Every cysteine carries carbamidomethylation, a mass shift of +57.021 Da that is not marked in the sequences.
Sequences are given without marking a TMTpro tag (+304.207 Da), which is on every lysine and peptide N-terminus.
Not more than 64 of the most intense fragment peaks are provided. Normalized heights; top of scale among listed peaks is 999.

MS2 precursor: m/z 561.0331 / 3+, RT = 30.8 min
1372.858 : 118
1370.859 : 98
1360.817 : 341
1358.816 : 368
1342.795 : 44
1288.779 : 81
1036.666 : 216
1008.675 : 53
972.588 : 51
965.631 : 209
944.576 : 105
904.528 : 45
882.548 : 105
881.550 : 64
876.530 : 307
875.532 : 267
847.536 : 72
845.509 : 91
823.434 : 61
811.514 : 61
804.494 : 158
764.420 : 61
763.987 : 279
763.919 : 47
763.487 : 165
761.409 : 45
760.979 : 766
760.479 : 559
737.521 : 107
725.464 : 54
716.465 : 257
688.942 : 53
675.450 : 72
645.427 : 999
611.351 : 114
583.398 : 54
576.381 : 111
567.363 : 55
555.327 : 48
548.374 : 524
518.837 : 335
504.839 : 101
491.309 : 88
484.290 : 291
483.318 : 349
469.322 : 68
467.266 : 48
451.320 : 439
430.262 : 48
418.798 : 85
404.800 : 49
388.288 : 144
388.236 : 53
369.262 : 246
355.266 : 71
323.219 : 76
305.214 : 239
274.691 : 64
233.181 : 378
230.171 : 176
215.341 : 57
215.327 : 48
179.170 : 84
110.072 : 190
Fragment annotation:
- 274.691: y2^2+
- 305.214: intact tag
- 323.219: y3^2+
- 369.262: b1^2+
- 418.798: b2^2+
- 451.320: y1
- 483.318: b3^2+
- 518.837: b4^2+
- 548.374: y2
- 567.363: b5^2+
- 645.427: y3
- 716.465: y4
- 737.521: b1
- 845.509: y5
- 944.576: y6
- 965.631: b3
- 1008.675: a4
- 1036.666: b4
Potential peptides:
#1 KVEAPPK | 0.99
Modifications: only the fixed ones
Mass error: +1.1 ppm
Intensity explained: 40%
Bond coverage: 6 of 6
Protein: E3 SUMO-protein ligase CBX4 (CBX4, O00257)
Protein's organism: Homo sapiens
Measured neutral mass: 1680.077 Da
Stretches of unproven order: none

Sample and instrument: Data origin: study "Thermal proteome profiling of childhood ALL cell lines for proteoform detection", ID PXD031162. Sample: Homo sapiens. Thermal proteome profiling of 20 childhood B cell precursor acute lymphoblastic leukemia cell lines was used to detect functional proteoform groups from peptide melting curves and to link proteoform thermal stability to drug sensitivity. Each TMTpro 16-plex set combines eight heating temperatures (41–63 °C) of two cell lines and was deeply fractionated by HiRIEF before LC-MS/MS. Experimental condition: material: cells; health: childhood B cell precursor acute lymphoblastic leukemia; extract: soluble protein after heat treatment; fraction: 55. The sample was digested using trypsin. Fragment spectra were generated by HCD and measured on Q Exactive HF.